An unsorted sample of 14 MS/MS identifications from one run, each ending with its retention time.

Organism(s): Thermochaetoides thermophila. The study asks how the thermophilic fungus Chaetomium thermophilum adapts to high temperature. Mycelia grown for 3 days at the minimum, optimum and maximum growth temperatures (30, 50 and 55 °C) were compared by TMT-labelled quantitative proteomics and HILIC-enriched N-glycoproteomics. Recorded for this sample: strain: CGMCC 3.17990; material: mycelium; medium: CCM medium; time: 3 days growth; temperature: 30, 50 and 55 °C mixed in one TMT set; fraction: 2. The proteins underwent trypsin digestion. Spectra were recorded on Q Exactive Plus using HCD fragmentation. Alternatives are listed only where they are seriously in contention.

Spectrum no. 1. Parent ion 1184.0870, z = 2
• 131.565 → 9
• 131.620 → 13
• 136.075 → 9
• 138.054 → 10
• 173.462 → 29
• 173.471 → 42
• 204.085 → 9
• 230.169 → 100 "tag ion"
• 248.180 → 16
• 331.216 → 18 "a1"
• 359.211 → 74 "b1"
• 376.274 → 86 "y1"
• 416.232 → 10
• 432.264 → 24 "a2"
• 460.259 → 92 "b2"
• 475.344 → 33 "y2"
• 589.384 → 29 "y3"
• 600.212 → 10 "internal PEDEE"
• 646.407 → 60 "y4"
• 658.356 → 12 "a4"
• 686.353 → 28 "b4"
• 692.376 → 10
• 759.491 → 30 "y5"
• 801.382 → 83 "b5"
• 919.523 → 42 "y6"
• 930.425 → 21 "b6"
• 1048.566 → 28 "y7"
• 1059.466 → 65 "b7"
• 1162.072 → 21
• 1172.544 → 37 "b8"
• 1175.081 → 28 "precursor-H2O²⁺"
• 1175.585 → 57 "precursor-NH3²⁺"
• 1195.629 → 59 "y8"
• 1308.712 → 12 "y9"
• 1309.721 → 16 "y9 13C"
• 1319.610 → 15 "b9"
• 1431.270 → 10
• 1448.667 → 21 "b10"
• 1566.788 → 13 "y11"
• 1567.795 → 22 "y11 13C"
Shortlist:
1. [TMT6plex]-ETPEDEEIFEC[Carbamidomethyl]LGNVK[TMT6plex]: almost certain
tR = 30.7 min

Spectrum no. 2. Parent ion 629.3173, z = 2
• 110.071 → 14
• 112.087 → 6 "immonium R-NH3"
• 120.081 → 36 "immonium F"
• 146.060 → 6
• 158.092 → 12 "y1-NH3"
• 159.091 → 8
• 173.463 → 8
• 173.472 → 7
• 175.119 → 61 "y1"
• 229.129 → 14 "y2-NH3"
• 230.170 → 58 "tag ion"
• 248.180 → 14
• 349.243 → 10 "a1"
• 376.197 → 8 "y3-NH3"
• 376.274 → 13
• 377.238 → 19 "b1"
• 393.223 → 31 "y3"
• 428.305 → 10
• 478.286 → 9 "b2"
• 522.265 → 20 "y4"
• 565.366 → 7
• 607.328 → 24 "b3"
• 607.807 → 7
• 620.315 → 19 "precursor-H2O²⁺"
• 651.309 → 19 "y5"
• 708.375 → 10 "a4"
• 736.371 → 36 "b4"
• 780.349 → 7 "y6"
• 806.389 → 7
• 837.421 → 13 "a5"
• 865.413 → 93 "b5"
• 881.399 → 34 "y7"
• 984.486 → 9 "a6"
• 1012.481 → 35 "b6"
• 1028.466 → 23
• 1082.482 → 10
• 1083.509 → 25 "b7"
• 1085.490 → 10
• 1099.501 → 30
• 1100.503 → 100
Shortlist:
1. [TMT6plex]-FTEEEFAR: almost certain
tR = 20.3 min

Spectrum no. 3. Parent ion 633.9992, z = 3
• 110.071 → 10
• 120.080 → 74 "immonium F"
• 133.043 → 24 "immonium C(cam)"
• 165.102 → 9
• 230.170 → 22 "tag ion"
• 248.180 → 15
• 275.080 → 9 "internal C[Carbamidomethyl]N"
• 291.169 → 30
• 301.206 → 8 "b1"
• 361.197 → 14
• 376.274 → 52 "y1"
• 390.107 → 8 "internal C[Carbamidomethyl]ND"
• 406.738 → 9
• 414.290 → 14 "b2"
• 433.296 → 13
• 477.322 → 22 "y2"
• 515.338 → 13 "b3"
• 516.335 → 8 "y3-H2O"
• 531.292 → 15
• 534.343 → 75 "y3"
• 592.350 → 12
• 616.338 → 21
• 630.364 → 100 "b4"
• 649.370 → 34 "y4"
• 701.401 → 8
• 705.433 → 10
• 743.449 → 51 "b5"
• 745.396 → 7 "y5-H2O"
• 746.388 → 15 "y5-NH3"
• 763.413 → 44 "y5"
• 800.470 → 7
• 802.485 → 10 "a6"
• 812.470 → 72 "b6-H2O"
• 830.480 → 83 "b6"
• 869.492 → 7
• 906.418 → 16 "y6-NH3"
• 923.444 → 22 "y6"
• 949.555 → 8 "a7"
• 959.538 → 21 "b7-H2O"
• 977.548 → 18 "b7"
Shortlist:
1. [TMT6plex]-AITDLSFC[Carbamidomethyl]NDGTK[TMT6plex]: almost certain
tR = 24.3 min

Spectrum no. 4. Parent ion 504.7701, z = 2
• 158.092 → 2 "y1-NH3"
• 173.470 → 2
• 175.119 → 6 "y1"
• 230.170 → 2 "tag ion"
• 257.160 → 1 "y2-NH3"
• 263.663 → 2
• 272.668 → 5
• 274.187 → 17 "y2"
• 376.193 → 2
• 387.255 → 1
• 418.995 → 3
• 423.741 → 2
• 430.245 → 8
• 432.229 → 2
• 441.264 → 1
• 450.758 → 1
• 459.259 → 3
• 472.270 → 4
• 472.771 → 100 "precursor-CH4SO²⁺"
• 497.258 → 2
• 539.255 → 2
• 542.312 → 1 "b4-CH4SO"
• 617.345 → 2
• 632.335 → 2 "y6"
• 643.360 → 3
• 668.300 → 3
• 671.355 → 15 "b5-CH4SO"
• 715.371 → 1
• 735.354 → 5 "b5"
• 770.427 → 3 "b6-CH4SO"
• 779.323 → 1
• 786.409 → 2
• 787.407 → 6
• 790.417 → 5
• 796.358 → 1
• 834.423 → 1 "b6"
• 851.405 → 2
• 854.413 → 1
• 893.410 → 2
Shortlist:
1. [TMT6plex]-M[Oxidation]ASAEVR: highly likely
tR = 6.4 min

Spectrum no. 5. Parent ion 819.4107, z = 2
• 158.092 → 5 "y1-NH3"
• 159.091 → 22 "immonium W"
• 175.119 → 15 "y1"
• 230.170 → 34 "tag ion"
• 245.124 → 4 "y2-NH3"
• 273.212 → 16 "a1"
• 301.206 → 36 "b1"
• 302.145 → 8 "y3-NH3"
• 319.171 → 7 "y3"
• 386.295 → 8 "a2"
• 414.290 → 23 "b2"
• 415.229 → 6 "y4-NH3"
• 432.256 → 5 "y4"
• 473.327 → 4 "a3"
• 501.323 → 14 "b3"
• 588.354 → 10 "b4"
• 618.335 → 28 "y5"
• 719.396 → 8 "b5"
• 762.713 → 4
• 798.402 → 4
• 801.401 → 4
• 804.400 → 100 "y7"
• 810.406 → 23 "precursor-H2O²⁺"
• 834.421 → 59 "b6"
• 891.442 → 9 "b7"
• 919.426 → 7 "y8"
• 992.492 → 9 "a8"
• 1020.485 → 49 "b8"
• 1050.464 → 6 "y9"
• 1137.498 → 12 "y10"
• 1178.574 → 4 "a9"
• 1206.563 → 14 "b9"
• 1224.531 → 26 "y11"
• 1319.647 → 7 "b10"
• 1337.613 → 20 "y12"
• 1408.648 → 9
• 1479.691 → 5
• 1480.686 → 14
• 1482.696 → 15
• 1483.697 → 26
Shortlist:
1. [TMT6plex]-ALSSMDGEWLGSR: almost certain
tR = 26.0 min

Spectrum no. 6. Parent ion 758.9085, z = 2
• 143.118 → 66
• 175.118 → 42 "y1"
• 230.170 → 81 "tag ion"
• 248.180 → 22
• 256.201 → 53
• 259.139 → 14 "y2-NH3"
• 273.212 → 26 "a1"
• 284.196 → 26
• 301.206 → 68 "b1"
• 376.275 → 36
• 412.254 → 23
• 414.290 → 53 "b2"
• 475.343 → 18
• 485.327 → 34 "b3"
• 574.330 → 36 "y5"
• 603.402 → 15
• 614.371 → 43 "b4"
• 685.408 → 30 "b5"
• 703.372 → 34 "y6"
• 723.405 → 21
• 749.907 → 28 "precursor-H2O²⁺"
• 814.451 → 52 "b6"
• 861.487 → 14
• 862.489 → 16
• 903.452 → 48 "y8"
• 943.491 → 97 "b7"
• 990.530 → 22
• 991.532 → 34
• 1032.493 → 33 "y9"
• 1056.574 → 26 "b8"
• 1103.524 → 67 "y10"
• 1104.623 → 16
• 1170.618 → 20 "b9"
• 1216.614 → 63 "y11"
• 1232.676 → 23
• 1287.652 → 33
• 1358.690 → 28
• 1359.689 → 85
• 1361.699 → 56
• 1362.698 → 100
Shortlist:
1. [TMT6plex]-ALAEAEEINATR: almost certain
tR = 19.3 min

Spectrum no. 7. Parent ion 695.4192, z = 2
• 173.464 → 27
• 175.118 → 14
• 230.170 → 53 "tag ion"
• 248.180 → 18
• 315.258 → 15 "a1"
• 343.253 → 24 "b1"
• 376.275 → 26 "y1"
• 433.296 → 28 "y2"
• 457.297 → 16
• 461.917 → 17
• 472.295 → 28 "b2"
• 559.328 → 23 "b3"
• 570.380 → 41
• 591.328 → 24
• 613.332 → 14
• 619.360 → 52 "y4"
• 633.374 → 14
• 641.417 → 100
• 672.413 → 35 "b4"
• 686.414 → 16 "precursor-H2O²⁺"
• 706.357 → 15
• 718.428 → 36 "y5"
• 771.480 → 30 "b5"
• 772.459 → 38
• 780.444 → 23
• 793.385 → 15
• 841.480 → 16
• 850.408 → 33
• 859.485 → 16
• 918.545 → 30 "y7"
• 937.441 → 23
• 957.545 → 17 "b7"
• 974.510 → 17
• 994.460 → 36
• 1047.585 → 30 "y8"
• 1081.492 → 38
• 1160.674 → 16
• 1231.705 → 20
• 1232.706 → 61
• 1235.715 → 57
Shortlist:
1. [TMT6plex]-LESIVGEGK[TMT6plex]: almost certain
tR = 22.9 min

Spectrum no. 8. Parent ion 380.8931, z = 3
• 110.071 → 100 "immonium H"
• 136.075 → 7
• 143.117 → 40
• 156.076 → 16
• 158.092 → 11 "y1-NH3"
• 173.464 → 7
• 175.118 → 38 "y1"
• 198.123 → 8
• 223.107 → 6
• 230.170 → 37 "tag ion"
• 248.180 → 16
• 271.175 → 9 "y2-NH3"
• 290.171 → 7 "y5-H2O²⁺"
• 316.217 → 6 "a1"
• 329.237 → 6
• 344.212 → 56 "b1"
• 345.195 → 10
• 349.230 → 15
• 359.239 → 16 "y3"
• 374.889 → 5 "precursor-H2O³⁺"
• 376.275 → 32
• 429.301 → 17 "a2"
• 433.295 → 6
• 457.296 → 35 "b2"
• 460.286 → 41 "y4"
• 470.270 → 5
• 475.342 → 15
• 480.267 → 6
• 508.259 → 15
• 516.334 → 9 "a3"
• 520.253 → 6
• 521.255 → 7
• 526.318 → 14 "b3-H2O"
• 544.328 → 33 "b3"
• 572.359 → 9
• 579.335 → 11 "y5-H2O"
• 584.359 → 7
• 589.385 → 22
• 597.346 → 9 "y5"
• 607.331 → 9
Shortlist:
1. [TMT6plex]-NLSHTALR: almost certain
tR = 9.3 min

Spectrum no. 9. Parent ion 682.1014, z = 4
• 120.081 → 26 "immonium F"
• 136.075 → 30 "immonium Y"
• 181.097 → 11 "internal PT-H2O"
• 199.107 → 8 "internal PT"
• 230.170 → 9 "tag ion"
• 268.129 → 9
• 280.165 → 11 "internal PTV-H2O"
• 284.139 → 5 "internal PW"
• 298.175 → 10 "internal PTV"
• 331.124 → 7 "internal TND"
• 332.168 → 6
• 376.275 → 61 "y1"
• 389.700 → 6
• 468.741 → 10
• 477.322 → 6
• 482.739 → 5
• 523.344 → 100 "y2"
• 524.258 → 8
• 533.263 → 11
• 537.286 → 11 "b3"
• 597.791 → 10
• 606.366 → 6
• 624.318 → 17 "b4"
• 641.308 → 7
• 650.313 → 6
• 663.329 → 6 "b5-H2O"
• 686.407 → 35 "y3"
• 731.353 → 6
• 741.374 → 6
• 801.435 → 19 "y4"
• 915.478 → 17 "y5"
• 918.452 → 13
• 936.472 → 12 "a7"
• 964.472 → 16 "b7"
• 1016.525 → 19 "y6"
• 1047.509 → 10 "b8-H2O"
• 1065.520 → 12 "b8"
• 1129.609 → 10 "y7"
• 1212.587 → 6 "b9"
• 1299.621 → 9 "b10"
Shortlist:
1. [TMT6plex]-SGYSGPWTFSPTVLTNDYFK[TMT6plex]: almost certain
tR = 34.0 min

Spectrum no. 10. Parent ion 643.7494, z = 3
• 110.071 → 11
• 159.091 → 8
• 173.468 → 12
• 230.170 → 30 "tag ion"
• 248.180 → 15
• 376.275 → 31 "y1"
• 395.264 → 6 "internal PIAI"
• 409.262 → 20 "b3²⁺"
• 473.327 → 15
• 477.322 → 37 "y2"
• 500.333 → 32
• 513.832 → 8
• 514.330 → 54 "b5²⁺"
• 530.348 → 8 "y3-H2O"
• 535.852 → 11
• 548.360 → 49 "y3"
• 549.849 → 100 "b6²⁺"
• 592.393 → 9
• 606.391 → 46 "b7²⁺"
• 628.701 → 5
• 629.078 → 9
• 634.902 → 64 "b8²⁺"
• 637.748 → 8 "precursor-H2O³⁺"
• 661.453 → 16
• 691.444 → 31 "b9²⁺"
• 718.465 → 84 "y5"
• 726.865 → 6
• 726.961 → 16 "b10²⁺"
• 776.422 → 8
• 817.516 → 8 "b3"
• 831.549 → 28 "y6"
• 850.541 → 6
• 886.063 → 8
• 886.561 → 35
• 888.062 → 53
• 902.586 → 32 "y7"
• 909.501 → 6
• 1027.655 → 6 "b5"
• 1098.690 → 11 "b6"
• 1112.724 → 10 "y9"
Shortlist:
1. [TMT6plex]-EK[TMT6plex]TPIAIGLATK[TMT6plex]: almost certain
tR = 22.1 min

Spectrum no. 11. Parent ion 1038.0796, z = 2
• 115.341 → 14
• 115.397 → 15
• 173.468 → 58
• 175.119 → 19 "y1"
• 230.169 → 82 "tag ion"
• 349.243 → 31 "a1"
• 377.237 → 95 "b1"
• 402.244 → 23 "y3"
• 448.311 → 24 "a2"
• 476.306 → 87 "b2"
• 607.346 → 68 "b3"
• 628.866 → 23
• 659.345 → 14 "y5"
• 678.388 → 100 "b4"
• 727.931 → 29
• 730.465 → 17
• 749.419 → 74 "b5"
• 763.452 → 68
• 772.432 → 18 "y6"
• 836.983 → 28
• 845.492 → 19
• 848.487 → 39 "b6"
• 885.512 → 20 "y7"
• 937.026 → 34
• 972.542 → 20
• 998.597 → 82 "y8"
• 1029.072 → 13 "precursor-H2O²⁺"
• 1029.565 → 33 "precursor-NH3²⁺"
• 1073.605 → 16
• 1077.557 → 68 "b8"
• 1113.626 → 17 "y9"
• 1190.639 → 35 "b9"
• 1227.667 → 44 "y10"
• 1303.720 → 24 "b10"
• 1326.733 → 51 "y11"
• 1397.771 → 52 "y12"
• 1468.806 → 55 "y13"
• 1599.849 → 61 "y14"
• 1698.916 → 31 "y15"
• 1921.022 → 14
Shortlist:
1. [TMT6plex]-FVMAAVNDIIIQENLR: almost certain
tR = 35.3 min

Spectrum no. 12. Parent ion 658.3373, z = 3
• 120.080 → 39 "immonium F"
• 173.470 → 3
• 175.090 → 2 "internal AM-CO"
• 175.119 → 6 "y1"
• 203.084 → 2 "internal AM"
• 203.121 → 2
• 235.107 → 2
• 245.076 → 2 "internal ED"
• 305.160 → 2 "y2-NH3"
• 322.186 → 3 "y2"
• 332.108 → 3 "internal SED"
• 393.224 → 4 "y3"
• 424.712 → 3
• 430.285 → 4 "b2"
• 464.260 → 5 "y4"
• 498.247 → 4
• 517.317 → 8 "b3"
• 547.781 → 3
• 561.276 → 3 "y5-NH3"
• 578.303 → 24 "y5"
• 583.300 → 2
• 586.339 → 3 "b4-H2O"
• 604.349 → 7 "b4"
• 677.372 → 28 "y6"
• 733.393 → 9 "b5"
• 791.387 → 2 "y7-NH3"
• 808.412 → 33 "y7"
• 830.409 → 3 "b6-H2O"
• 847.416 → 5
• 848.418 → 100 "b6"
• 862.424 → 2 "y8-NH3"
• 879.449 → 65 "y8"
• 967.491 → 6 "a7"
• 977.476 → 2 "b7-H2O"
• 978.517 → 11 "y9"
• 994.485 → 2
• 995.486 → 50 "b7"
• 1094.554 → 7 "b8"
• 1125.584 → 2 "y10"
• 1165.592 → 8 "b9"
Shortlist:
1. [TMT6plex]-SLSSEDFVAMVNAAFR: almost certain
tR = 35.4 min

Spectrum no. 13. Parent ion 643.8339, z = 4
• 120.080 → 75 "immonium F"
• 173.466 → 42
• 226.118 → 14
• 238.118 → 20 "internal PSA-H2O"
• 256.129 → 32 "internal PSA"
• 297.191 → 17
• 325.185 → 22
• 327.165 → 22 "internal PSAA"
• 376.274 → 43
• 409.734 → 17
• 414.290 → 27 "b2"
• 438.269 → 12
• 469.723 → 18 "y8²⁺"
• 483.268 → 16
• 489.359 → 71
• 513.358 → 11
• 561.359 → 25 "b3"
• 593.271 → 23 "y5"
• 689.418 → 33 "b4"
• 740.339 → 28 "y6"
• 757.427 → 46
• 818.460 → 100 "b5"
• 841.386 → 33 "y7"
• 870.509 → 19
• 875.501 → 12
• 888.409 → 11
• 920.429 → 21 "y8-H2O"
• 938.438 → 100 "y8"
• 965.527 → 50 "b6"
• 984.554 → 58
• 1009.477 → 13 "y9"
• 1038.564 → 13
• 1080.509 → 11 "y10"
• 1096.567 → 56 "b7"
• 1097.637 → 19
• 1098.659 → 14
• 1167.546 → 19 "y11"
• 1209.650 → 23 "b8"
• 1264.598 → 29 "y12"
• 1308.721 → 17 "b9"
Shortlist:
1. [TMT6plex]-LAFQEFMIVPSAAPTFSEAMR: almost certain
Likely interfering peptide: [TMT6plex]-GILEDLNLPAGVIYGDDVLK[TMT6plex]/4 at m/z 643.87, with y1 376.274, y2 489.359, b3 513.358, b5 757.427, b6 870.509, y6 875.501, b7 984.554, y7 1038.564, b8 1097.637
tR = 35.1 min

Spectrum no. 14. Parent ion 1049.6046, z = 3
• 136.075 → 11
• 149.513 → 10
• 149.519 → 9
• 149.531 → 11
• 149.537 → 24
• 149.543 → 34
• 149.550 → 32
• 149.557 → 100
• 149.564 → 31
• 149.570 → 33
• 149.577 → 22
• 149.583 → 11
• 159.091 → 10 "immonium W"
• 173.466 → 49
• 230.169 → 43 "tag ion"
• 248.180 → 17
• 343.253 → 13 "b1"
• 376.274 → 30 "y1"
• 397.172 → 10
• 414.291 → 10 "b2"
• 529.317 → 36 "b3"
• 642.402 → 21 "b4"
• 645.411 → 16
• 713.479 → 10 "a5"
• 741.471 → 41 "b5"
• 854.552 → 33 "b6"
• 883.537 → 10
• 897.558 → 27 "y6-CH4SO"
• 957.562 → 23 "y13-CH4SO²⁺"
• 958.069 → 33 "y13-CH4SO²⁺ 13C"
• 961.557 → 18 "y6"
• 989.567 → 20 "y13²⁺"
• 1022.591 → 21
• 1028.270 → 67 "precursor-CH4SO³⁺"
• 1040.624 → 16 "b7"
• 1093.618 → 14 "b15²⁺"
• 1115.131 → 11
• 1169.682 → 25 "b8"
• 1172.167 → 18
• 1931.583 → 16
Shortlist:
1. [TMT6plex]-LADLVLWEPAWFGTK[TMT6plex]PEM[Oxidation]VLK[TMT6plex]: almost certain
tR = 35.5 min